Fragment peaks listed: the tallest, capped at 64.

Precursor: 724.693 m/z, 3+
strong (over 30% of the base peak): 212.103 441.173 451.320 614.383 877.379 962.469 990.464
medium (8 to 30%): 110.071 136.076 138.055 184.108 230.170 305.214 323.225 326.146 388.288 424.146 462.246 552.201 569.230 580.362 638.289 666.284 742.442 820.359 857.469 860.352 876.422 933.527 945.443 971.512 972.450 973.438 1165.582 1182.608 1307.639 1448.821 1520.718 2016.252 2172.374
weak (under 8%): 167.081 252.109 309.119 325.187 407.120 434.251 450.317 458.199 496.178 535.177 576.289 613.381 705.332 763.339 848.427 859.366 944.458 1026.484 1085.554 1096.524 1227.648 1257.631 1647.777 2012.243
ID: NPLHNEDGLPNNDQYK(tmtpro) (prob. 0.99)
Modifications: a TMTpro tag on K16
Chemical formula: C87[13C]7H143N25[15N]2O32
Cleavages seen: 14 of 15
Protein match: Glutamate receptor ionotropic, NMDA 2A (Grin2a, Q00959)
Organism: Rattus norvegicus
Observed mass: 2171.057 Da
Order not fixed by the main ion series: N1-P2
Fragment matches: y1 = 451.320, y2 = 614.383, y3 = 742.442, y4 = 857.469, y5 = 971.512, y6 = 1085.554, y7 = 1182.608, b2 = 212.103, b3 = 325.187, b4 = 462.246, b5 = 576.289, b6 = 705.332, b7 = 820.359, b8 = 877.379, b9 = 990.464, y7-NH3 = 1165.582, b8-H2O = 859.366, b8-NH3 = 860.352, b9-H2O = 972.450, b9-NH3 = 973.438, a2 = 184.108, a4 = 434.251, a9 = 962.469, HN internal = 252.109, PNN internal = 326.146, PNND internal = 441.173, HNED internal = 496.178, PNNDQ internal = 569.230, imm. H = 110.071, imm. Y = 136.076, cleaved tag = 305.214

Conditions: organism=Rattus norvegicus. Conditions of this sample: material: hippocampus; time: young adult (8 weeks old at start); tmt mix: ethanol gavage and water gavage rats; fraction: 7. The peptides result from digestion with trypsin. MS used: Q Exactive HF.